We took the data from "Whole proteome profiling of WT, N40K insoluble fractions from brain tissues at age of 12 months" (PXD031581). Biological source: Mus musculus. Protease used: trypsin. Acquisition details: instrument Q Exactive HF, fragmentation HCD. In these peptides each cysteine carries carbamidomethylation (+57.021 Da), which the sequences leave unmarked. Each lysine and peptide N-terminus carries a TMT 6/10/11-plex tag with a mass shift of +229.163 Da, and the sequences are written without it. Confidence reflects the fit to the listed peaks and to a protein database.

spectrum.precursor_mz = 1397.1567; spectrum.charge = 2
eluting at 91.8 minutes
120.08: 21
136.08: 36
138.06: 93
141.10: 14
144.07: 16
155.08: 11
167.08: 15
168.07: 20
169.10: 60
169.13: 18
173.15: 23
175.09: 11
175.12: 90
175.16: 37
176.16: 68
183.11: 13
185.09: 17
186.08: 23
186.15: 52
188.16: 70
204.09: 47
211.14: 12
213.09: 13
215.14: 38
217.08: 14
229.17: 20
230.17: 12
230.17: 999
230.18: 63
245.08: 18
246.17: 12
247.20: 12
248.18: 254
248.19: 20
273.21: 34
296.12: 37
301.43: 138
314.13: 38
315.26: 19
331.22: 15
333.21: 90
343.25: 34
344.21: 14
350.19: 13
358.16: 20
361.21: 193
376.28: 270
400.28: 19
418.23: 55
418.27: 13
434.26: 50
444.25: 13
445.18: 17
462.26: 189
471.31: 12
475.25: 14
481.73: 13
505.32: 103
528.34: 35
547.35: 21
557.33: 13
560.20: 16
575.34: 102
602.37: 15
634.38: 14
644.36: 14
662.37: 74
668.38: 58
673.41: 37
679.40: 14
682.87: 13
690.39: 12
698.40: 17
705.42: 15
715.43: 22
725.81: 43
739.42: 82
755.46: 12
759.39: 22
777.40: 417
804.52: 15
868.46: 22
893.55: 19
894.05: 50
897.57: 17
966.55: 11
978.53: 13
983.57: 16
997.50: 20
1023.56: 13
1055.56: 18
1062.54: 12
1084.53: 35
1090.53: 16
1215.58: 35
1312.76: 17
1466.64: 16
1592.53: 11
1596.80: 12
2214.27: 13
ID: MTLSDPSEMDELMSEEAYEK [99%]
Modifications: only the fixed ones | Elemental formula: C112[13C]8H191N23[15N]2O44S3 | Monoisotopic mass: 2792.2848 Da | Precursor error: +5.0 ppm | Cleavages seen: 14 of 19 | Protein match: Glycine cleavage system H protein, mitochondrial (Gcsh, Q91WK5) | Residues: 144-163 | Precursor neutral mass: 2792.299 Da
Peak assignments: 376.28 -> y1 +K; 505.32 -> y2 +E; 668.38 -> y3 +Y; 739.42 -> y4 +A; 868.46 -> y5 +E; 997.50 -> y6 +E; 1084.53 -> y7 +S; 1215.58 -> y8 +M; 361.21 -> b1 +M; 462.26 -> b2 +T; 575.34 -> b3 +L; 662.37 -> b4 +S; 777.40 -> b5 +D; 1090.53 -> b8 +PSE; 444.25 -> b2-H2O; 557.33 -> b3-H2O; 644.36 -> b4-H2O; 759.39 -> b5-H2O; 333.21 -> a1; 434.26 -> a2; 547.35 -> a3; 634.38 -> a4; 1062.54 -> a8; 296.12 -> int PSE-H2O; 314.13 -> int PSE; 358.16 -> int DEL; 445.18 -> int PSEM; 560.20 -> int PSEMD; 136.08 -> immonium Y; 230.17 -> intact tag